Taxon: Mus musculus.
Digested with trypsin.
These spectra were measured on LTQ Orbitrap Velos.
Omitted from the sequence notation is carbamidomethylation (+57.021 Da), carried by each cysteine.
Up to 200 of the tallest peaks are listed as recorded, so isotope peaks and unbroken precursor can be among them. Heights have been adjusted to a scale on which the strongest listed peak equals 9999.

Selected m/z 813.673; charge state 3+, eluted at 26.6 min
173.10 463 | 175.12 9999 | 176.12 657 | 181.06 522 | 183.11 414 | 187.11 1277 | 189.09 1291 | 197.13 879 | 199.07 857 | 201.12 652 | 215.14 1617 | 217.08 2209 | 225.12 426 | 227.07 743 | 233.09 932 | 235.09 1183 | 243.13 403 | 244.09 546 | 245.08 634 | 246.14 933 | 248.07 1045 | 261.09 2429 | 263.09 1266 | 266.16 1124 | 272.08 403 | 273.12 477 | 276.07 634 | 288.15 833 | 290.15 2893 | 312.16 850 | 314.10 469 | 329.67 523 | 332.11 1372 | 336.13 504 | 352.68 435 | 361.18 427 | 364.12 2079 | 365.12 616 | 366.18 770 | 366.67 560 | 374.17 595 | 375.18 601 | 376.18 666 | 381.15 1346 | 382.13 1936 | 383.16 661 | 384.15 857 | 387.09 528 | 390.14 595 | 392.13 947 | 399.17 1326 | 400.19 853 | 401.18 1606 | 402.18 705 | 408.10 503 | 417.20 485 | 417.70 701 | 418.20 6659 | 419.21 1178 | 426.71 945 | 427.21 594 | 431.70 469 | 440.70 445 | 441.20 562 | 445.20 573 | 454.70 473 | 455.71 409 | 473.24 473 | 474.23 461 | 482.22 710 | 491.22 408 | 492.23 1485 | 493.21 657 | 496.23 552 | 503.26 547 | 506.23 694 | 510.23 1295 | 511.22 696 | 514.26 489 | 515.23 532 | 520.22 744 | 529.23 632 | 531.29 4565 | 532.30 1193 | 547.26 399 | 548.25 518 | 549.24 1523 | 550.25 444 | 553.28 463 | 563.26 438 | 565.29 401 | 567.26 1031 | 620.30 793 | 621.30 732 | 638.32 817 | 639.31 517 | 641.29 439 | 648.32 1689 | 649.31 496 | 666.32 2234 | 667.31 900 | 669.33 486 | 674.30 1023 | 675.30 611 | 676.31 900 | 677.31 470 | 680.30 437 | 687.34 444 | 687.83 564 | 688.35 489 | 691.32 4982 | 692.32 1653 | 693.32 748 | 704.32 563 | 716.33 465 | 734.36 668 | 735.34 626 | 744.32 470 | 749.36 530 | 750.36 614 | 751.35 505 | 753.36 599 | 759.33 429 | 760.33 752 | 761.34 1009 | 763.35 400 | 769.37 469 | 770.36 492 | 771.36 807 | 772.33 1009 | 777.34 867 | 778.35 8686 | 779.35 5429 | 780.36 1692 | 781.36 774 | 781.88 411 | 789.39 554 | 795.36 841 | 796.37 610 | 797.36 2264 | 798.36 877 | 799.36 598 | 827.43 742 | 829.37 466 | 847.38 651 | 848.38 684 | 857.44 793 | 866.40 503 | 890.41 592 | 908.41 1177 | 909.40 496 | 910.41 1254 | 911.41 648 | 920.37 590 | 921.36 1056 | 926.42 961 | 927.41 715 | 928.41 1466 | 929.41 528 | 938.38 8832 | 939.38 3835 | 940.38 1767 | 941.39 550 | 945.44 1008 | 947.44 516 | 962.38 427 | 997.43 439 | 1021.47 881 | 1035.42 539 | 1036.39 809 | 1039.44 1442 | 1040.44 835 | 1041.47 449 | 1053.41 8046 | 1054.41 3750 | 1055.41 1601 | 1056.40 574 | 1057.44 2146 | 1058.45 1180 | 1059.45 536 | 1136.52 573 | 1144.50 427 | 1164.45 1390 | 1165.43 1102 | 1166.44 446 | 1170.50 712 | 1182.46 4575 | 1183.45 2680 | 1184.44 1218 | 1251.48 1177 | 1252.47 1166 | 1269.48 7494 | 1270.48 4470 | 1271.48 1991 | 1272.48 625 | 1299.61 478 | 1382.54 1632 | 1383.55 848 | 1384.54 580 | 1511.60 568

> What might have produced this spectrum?
EDHKGVMMELSEDCSCIQDR
Probability correct: 99%
Alternatives: none

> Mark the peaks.
175.12 y1, 176.12 y1 iso1, 183.11 int LS-18, 201.12 int LS, 217.08 a2, 225.12 int EL-18, 227.07 b2-18, 233.09 int ME-28, 235.09 int MM-28, 243.13 int EL, 244.09 int QD, 245.08 b2, 248.07 int CS, 261.09 int ME, 263.09 int MM, 266.16 int HK, 273.12 y2-17, 276.07 int DC, 290.15 y2, 314.10 int SED-18, 332.11 int SED, 364.12 b3-18, 374.17 int MEL, 382.13 b3, 392.13 int MME, 400.19 y3-18, 401.18 y3-17, 408.10 int CSC, 418.20 y3, 419.21 y3 iso1, 492.23 b4-18, 493.21 b4-17, 510.23 b4, 514.26 y4-17, 520.22 b9-18(2+), 529.23 b9(2+), 531.29 y4, 532.30 y4 iso1, 549.24 b5-18, 550.25 b5-18 iso1, 567.26 b5, 648.32 b6-18, 666.32 b6, 667.31 b6 iso1, 674.30 y5-17, 675.30 y5-17 iso1, 691.32 y5, 692.32 y5 iso1, 693.32 y5 iso2, 760.33 y6-18, 778.35 y6, 779.35 y6 iso1, 780.36 y6 iso2, 781.36 y6 iso3, 797.36 b7, 798.36 b7 iso1, 799.36 b7 iso2, 920.37 y7-18, 921.36 y7-17, 928.41 b8, 929.41 b8 iso1, 938.38 y7, 939.38 y7 iso1, 940.38 y7 iso2, 1036.39 y8-17, 1039.44 b9-18, 1053.41 y8, 1054.41 y8 iso1, 1055.41 y8 iso2, 1057.44 b9, 1058.45 b9 iso1, 1059.45 b9 iso2, 1164.45 y9-18, 1165.43 y9-17, 1166.44 y9-17 iso1, 1182.46 y9, 1251.48 y10-18, 1252.47 y10-18 iso1, 1269.48 y10, 1270.48 y10 iso1, 1271.48 y10 iso2, 1272.48 y10 iso3, 1511.60 y12